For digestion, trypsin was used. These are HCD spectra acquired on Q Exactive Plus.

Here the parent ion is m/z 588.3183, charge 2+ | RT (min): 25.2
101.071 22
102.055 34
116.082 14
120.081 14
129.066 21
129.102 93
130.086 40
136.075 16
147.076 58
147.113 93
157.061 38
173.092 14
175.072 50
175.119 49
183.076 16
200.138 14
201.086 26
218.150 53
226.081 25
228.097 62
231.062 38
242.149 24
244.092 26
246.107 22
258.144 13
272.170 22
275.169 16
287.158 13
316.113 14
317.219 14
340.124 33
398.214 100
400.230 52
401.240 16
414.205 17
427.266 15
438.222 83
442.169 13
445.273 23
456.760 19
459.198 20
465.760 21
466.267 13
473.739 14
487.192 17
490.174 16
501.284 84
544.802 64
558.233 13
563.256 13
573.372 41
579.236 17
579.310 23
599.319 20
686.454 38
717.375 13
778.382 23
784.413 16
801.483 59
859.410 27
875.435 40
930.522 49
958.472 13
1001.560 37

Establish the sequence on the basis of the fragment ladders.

Precursor record: m/z 588.3183 | charge 2+ | neutral mass 1174.622 Da.

y series from the C-terminal end, starting value H2O + H+ (19.018):
y1 147.113: +128.095 = K
y2 218.150: +71.037 = A
y3 317.219: +99.069 = V
y4 445.273: +128.054 = Q
y5 573.372: +128.099 = K
y6 686.454: +113.082 = L/I
y7 801.483: +115.029 = D
y8 930.522: +129.039 = E
y9 1001.560: +71.038 = A
Taking the last y ion from MH+ leaves 174.07 = maybe S + S

b ions: N-terminus first, starting mass one proton (1.007):
b2 175.072: +174.065 = maybe S + S
b3 246.107: +71.035 = A
b5 490.174: +244.067 = possibly D + E
b? 859.410: +369.236 = a gap, left open
b? 958.472: +99.062 = V
What is left from the last b ion to MH+ less water: 199.15 = possibly A + K

So far the sequence reads (174.065 Da)AEDLKQVAK, with masses in place of the unread parts. L = Leu or Ile.

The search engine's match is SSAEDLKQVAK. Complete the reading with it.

174.065 = SS (calculated 174.064)
Total: 1174.619 Da calculated, 1174.622 Da from the precursor.

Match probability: 0.99
Annotated peaks: 101.071 Imm-Q | 102.055 Imm-E | 129.102 y1-H2O | 130.086 y1-NH3 | 147.076 a2 | 147.113 y1 | 157.061 b2-H2O | 173.092 int. AE-CO | 175.072 b2 | 183.076 int. AE-H2O | 200.138 y2-H2O | 201.086 int. AE | 218.150 y2 | 228.097 b3-H2O | 246.107 b3 | 316.113 int. AED | 317.219 y3 | 401.240 y7++ | 427.266 y4-H2O | 445.273 y4 | 456.760 y8-H2O++ | 465.760 y8++ | 490.174 b5 | 501.284 y9++ | 544.802 y10++ | 573.372 y5 | 579.310 precursor-H2O++ | 686.454 y6 | 801.483 y7 | 859.410 b8 | 930.522 y8 | 958.472 b9 | 1001.560 y9